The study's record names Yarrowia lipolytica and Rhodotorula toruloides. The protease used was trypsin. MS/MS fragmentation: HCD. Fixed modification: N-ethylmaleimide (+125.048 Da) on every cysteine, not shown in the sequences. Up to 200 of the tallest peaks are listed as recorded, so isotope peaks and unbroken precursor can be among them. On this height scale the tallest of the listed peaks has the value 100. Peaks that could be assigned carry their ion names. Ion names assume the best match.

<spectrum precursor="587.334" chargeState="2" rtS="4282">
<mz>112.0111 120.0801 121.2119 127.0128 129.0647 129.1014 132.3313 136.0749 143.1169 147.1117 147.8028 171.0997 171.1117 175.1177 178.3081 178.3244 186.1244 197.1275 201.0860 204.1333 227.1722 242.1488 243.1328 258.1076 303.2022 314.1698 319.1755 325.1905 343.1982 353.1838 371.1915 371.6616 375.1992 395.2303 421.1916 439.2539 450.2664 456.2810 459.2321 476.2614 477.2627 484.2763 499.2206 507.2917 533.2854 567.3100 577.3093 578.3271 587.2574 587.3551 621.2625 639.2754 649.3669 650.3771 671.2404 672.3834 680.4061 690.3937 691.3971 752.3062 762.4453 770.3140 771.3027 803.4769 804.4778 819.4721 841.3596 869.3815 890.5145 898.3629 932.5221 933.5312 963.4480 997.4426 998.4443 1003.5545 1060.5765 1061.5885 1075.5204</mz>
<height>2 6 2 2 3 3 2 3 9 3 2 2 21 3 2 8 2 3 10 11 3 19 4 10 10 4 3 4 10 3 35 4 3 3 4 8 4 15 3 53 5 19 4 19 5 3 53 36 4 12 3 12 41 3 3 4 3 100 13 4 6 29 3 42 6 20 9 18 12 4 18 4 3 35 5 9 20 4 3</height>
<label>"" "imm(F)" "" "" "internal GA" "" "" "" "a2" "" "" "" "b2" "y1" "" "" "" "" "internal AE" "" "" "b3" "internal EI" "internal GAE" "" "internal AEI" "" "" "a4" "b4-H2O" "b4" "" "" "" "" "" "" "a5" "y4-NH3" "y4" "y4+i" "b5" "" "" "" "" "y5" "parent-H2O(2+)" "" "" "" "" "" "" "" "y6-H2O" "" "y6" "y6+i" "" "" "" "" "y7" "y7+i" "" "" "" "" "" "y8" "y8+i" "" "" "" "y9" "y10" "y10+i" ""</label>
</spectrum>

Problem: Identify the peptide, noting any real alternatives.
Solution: LGAEILTPFGR (prob. 99%)

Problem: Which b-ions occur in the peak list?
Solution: b2, b3, b4 and b5.

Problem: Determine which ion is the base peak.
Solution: The identity of the m/z 690.3937 peak is y6: the last 6 residues (LTPFGR), charge 1+.

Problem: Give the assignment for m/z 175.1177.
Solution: Peak m/z 175.1177 -> y1: the last residue (R), charge 1+.